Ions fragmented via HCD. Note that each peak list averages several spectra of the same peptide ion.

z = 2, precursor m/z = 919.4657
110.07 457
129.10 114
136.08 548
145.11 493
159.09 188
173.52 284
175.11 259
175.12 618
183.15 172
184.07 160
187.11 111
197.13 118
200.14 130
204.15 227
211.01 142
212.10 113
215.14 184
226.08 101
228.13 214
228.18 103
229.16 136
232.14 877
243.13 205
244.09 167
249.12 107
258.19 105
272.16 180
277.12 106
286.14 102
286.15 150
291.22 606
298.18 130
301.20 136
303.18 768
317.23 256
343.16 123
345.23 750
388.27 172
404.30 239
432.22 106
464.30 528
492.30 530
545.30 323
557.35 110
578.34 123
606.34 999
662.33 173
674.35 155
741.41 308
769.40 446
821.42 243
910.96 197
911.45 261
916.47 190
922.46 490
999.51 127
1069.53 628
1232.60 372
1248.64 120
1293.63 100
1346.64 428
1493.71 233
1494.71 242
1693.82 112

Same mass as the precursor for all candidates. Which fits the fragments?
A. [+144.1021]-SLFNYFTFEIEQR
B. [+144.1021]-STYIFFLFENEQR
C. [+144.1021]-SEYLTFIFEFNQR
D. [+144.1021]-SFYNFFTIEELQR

[+144.1021]-SLFNYFTFEIEQR, listed as A. b and y ions with a match: 18 for A, 4 for B, 3 for C and 6 for D.

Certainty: 0.99
Peak assignments: 136.08 Imm-Y, 145.11 cleaved tag, 175.12 y1, 204.15 a1, 215.14 internal EI-CO, 232.14 b1, 243.13 internal EI, 249.12 internal FT, 277.12 internal FE, 286.15 y2-NH3, 303.18 y2, 317.23 a2, 345.23 b2, 432.22 y3, 464.30 a3, 492.30 b3, 545.30 y4, 578.34 a4, 606.34 b4, 674.35 y5, 741.41 a5, 769.40 b5, 821.42 y6, 910.96 precursor-NH3²⁺, 911.45 precursor-NH3²⁺ iso1, 916.47 b6, 922.46 y7, 999.51 b7-H2O, 1069.53 y8, 1232.60 y9, 1293.63 b9, 1346.64 y10, 1493.71 y11, 1494.71 y11 iso1